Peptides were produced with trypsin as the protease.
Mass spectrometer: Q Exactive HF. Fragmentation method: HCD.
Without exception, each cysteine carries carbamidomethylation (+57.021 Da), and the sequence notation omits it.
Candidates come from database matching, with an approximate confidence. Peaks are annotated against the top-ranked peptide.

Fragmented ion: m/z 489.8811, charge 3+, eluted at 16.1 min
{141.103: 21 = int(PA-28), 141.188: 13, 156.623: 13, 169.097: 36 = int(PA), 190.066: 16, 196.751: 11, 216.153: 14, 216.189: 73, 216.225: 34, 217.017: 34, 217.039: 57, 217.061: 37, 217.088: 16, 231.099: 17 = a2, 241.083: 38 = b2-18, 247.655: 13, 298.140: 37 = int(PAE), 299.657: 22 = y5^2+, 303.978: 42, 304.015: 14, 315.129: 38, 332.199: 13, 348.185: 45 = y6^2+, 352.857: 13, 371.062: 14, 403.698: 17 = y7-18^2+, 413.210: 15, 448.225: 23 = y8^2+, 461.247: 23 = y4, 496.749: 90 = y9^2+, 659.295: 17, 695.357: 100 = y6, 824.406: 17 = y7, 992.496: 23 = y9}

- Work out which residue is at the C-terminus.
  The residue is arginine (R).

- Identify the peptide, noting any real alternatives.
  EEGCPAEPHQASR
Probability correct: 0.99

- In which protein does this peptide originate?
  Biotinidase (BTD, A6QQ07), residues 27 to 39.